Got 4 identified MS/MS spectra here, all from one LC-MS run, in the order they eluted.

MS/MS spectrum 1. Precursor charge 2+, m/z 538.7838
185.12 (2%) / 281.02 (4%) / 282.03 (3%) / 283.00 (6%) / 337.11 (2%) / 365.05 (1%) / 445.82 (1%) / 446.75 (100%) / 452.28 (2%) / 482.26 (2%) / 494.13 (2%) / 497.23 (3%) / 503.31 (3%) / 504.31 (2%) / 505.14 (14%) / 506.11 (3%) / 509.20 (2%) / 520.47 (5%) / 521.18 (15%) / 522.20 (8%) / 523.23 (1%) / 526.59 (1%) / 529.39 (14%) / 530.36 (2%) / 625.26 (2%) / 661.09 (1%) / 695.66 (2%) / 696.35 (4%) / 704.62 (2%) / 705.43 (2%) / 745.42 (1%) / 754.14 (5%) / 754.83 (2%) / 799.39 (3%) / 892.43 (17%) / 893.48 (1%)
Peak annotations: 185.12 = b2, 446.75 = y8++, 452.28 = b5, 482.26 = y9++, 529.39 = precursor-H2O++, 625.26 = y5, 696.35 = y6, 892.43 = y8, 893.48 = y8 iso1
Possible identities:
1) IAPVAAEYDK [0.90]

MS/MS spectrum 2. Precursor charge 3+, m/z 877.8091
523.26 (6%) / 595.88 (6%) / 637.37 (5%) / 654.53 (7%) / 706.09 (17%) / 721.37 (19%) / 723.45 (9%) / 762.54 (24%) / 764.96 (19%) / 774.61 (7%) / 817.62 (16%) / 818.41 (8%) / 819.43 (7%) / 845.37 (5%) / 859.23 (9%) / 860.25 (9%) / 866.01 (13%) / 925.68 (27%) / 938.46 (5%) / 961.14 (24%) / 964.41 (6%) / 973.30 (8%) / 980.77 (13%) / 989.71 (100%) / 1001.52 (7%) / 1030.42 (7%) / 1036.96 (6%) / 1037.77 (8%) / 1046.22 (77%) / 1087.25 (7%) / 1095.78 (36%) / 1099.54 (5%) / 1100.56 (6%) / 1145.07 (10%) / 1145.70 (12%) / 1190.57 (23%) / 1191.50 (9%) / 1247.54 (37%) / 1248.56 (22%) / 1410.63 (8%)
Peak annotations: 523.26 = b5-H2O, 637.37 = b6-NH3, 774.61 = y14++, 866.01 = y16-H2O++, 925.68 = y17++ or b18++, 961.14 = y18++ or b19++, 989.71 = y19++, 1036.96 = y20-H2O++, 1046.22 = y20++, 1095.78 = y21++, 1145.07 = y22++
Possible identities:
1) ENVVVIGATNSPEDVLDPAILRPGR [0.90]

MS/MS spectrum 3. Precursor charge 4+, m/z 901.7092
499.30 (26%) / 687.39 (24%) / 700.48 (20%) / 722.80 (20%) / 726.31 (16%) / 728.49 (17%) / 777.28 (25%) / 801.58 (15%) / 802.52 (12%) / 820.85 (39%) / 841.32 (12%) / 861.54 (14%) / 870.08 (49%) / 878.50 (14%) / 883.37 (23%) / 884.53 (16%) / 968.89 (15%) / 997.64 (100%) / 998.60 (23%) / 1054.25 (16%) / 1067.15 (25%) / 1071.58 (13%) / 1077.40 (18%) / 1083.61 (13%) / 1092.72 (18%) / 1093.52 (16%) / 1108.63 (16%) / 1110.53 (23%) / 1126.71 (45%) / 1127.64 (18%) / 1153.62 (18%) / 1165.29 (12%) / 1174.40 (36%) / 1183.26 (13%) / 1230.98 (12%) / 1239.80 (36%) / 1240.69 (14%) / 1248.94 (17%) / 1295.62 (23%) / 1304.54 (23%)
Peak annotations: 700.48 = y6, 801.58 = y7, 997.64 = y9, 998.60 = y9 iso1, 1067.15 = y19++, 1092.72 = b21-H2O++, 1108.63 = b11 or y10-H2O, 1126.71 = y10, 1127.64 = y10 iso1, 1183.26 = b22++, 1239.80 = y11, 1240.69 = y11 iso1, 1248.94 = y22++
Possible identities:
1) VVLVNSNPATIM[Oxidation]TDPQFADATYIEPVTPEVVEK [0.90]

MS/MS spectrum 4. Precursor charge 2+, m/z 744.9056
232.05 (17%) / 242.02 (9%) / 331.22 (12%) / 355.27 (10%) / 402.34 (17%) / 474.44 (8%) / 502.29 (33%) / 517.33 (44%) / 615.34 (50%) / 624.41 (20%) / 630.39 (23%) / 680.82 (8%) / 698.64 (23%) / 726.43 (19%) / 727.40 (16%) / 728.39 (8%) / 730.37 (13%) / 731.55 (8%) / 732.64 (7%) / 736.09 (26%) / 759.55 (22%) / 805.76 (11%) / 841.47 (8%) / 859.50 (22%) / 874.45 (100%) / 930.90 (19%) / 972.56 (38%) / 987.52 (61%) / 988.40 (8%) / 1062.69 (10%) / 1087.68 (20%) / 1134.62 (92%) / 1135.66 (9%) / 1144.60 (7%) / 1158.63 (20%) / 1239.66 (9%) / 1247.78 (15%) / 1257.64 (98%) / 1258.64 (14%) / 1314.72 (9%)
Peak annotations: 232.05 = y2, 331.22 = y3, 355.27 = b4, 402.34 = y4, 474.44 = a5, 502.29 = b5, 517.33 = y5, 615.34 = b6, 624.41 = y11++, 630.39 = y6, 680.82 = y12++, 730.37 = b7, 736.09 = precursor-H2O++, 759.55 = y7, 841.47 = b8-H2O, 859.50 = b8, 874.45 = y8, 972.56 = b9, 987.52 = y9, 988.40 = y9 iso1, 1087.68 = b10, 1134.62 = y10, 1135.66 = y10 iso1, 1158.63 = b11, 1239.66 = b12-H2O, 1247.78 = y11, 1257.64 = b12, 1258.64 = b12 iso1, 1314.72 = b13
Possible identities:
1) GAIIFIDEIDAVGR [0.99]

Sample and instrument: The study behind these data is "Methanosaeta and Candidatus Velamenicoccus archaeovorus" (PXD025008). Sample conditions: run type: fraction series; organism: Methanosaeta and Candidatus Velamenicoccus archaeovorus (enrichment culture); material: cells; medium: methanogenic medium with limonene as carbon source; extract: 10 000 S pellet (10kS cells); fraction: gel slice 02. Proteolysis: trypsin. Mass spectrometer LTQ Orbitrap Velos, fragmentation CID. Expect fragment mass errors of up to 0.5 m/z.